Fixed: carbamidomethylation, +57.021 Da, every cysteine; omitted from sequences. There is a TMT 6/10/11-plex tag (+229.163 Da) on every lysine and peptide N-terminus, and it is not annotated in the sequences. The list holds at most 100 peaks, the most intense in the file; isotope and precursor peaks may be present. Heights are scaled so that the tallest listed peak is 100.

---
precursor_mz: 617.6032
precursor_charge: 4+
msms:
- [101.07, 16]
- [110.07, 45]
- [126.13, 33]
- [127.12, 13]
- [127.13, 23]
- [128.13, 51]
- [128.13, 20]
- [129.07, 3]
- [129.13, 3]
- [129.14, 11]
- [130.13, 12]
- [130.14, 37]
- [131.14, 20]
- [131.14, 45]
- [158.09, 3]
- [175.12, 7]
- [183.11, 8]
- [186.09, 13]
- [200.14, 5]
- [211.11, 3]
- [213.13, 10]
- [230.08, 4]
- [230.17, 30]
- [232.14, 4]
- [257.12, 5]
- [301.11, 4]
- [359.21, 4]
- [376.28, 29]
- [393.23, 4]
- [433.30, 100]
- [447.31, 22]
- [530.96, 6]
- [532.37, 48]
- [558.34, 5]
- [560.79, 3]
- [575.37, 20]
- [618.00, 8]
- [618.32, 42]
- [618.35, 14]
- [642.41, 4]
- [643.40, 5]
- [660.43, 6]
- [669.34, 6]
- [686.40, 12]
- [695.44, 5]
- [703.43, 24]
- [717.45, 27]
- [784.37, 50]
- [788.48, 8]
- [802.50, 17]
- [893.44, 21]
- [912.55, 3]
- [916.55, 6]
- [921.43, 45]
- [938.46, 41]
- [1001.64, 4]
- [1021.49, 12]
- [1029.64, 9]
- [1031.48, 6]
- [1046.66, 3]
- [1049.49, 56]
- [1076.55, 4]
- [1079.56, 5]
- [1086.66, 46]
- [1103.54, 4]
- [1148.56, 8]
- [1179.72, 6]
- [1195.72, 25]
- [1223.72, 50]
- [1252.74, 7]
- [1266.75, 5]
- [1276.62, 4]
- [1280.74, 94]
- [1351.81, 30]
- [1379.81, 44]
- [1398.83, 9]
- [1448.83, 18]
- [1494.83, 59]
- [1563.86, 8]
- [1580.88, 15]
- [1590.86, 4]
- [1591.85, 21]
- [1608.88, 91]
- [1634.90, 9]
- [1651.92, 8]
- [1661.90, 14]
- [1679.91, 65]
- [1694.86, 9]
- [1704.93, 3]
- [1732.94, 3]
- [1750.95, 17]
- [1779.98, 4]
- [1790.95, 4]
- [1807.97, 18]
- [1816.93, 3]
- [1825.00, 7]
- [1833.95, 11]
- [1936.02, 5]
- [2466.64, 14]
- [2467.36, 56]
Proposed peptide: EAEKLGHGVN[+0.9840]NAAGQVGK 65%; else EAEKLGHGVNN[+0.9840]AAGQVGK 30%
These differ only in where the modification sits.
Assigned peaks for the leading candidate: y1 (376.28); y2 (433.30); y3 (532.37); y4 (660.43); y5 (717.45); y6 (788.48); b1 (359.21); b4 (916.55); b5 (1029.64); b6 (1086.66); b7 (1223.72); b8 (1280.74); b9 (1379.81); b10 (1494.83); b11 (1608.88); b12 (1679.91); b13 (1750.95); b14 (1807.97); b15 (1936.02); y4-H2O (642.41); y4-NH3 (643.40); b11-H2O (1590.86); b11-NH3 (1591.85); b12-H2O (1661.90); b13-H2O (1732.94); b14-NH3 (1790.95); a5 (1001.64); a7 (1195.72); a8 (1252.74); a9 (1351.81); a11 (1580.88); a12 (1651.92); a14 (1779.98); int(AG) (129.07); int(NA-CO) (158.09); int(NA) (186.09); int(N[+0.9840]N) (230.08); int(NAA) (257.12); int(N[+0.9840]NA) (301.11); int(AEK) (558.34); imm Q (101.07); imm H (110.07); cleaved tag (230.17); tag reporter (126.13); tag reporter (127.12); tag reporter (127.13); tag reporter (128.13); tag reporter (128.13); tag reporter (129.13); tag reporter (129.14); tag reporter (130.13); tag reporter (130.14); tag reporter (131.14); tag reporter (131.14)

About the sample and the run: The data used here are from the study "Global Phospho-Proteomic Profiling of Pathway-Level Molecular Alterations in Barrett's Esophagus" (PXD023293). Material from Homo sapiens was analysed. Sample details: material: esophageal biopsy; multiplexed: Barrett's esophagus, paired adjacent normal and non-Barrett's control biopsies. Proteins were subjected to digestion with trypsin. The instrument in this experiment was Q Exactive HF-X. Processing: isotope clusters collapsed and converted to charge 1; other peaks left as measured.